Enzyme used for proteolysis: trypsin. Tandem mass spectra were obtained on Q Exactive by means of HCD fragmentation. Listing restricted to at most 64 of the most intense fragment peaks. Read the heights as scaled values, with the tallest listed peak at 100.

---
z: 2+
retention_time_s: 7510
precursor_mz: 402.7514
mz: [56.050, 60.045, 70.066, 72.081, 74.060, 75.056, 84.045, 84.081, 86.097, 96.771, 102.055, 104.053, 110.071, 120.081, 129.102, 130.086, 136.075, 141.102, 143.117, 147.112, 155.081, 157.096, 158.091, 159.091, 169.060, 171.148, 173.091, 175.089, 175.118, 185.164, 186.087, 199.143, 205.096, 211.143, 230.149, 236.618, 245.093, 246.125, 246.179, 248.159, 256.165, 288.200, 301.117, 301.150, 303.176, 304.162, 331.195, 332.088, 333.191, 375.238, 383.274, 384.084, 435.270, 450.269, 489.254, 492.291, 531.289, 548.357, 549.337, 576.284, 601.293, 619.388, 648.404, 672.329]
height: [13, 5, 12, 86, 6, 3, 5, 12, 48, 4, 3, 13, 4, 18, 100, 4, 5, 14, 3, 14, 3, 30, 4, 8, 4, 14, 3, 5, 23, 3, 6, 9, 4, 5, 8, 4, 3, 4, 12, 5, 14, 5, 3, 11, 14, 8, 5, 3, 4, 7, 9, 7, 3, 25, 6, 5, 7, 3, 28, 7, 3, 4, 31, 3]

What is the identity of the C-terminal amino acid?
K, lysine.

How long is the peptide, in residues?
Residues: 8.

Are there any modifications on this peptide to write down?
No modification to report.

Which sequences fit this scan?
GVVVGFVK
P(correct): 99%
Other possibilities: none

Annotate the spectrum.
72.081: Imm-V; 84.081: Imm-K-NH3; 120.081: Imm-F; 129.102: a(2); 130.086: y(1)-NH3; 147.112: y(1); 157.096: b(2); 171.148: internal-VV-CO; 199.143: internal-VV; 205.096: internal-GF; 246.179: y(2); 256.165: b(3); 304.162: internal-VGF; 375.238: y(3)-H2O; 450.269: y(4); 549.337: y(5); 648.404: y(6)

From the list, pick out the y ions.
y1, y2, y4, y5 and y6.

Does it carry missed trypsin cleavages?
No, none.

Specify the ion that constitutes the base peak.
For m/z 129.102, the assignment is a(2): the first 2 residues (GV), charge 1+, minus CO.